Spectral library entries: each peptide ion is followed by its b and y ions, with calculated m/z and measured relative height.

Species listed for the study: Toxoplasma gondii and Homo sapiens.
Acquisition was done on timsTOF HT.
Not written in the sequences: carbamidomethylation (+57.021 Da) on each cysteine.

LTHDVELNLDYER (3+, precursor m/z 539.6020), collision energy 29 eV
467.225 (39) "y3"
566.293 (72) "b5"
582.252 (63) "y4"
695.336 (100) "y5"
808.420 (45) "b7"
809.379 (64) "y6"
922.463 (84) "y7"

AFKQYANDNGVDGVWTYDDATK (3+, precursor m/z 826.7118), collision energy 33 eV
248.160 (21) "y2"
434.225 (24) "y4"
475.266 (20) "b4"
500.225 (51) "y8++"
526.743 (60) "b9++"
555.254 (29) "b10++"
578.269 (23) "y10++"
604.788 (26) "b11++"
635.783 (40) "y11++"
638.330 (32) "b5"
662.302 (25) "b12++"
685.317 (26) "y12++"
690.813 (41) "b13++"
709.367 (29) "b6"
712.315 (40) "y6"
713.828 (27) "y13++"
740.347 (35) "b14++"
770.849 (25) "y14++"
813.362 (100) "y7"
833.386 (29) "b15++"
883.910 (20) "b16++"
885.384 (34) "y16++"
920.903 (22) "y17++"
999.442 (34) "y8"
1002.435 (25) "y18++"
1052.480 (21) "b9"
1109.501 (17) "b10"
1155.532 (18) "y10"
1208.569 (19) "b11"
1270.559 (35) "y11"
1380.618 (18) "b13"
1479.686 (44) "b14"

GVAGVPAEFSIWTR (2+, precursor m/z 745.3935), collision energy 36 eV
228.134 (77) "b3"
285.156 (76) "b4"
384.224 (82) "b5"
575.330 (45) "y4"
828.425 (81) "b9"
938.473 (100) "y7"
1009.510 (44) "y8"
1106.563 (71) "y9"

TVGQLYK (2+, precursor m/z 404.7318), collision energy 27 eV
310.176 (17) "y2"
423.260 (17) "y3"
551.319 (22) "y4"
608.340 (100) "y5"
707.409 (20) "y6"

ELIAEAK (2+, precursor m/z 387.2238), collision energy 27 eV
218.150 (19) "y2"
347.193 (24) "y3"
418.230 (100) "y4"
427.255 (22) "b4"
531.314 (61) "y5"
556.298 (23) "b5"
644.398 (25) "y6"

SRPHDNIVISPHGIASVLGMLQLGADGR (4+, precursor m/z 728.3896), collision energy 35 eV
475.226 (62) "y5"
588.310 (95) "y6"
716.369 (51) "y7"
797.926 (100) "b15++"
820.406 (37) "b7"
976.029 (80) "b19++"
1041.549 (72) "b20++"

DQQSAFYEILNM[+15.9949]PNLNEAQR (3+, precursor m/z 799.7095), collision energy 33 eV
244.093 (37) "b2"
374.215 (44) "y3"
459.183 (28) "b4"
471.244 (48) "y8++"
530.221 (100) "b5"
544.761 (45) "y9++"
601.783 (34) "y10++"
617.300 (61) "y5"
714.867 (31) "y12++"
779.388 (50) "y13++"
844.427 (25) "y7"
860.920 (31) "y14++"
941.480 (25) "y8"
969.395 (28) "b8"
969.973 (36) "y16++"
1013.489 (28) "y17++"
1202.558 (26) "y10"

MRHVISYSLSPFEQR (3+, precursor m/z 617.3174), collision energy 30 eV
338.674 (48) "y5++"
487.747 (78) "b8++"
524.276 (43) "b4"
579.289 (59) "y4"
637.360 (60) "b5"
676.341 (100) "y5"
763.373 (67) "y6"
963.489 (84) "y8"
974.488 (78) "b8"
1126.553 (43) "y9"
1213.585 (75) "y10"

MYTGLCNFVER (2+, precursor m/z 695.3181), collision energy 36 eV
295.111 (35) "b2"
396.159 (51) "b3"
664.341 (70) "y5"
824.372 (40) "y6"
994.477 (100) "y8"
1095.525 (78) "y9"
1258.589 (32) "y10"

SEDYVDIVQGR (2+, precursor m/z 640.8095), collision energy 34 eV
217.082 (100) "b2"
332.109 (66) "b3"
360.199 (57) "y3"
459.267 (75) "y4"
495.172 (49) "b4"
572.352 (78) "y5"
594.241 (42) "b5"
687.378 (96) "y6"
786.447 (67) "y7"
949.510 (54) "y8"
1064.537 (73) "y9"

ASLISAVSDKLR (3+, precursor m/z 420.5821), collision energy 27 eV
359.216 (59) "y6++"
416.298 (36) "y3"
438.251 (88) "y8++"
494.793 (56) "y9++"
531.325 (41) "y4"
543.314 (100) "b6"
618.357 (64) "y5"
717.425 (72) "y6"
788.462 (48) "y7"
875.495 (48) "y8"
988.579 (44) "y9"

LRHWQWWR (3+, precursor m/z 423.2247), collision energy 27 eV
270.192 (43) "b2"
361.198 (61) "y2"
407.251 (39) "b3"
547.278 (100) "y3"
593.331 (30) "b4"
675.336 (33) "y4"
721.389 (48) "b5"
861.415 (30) "y5"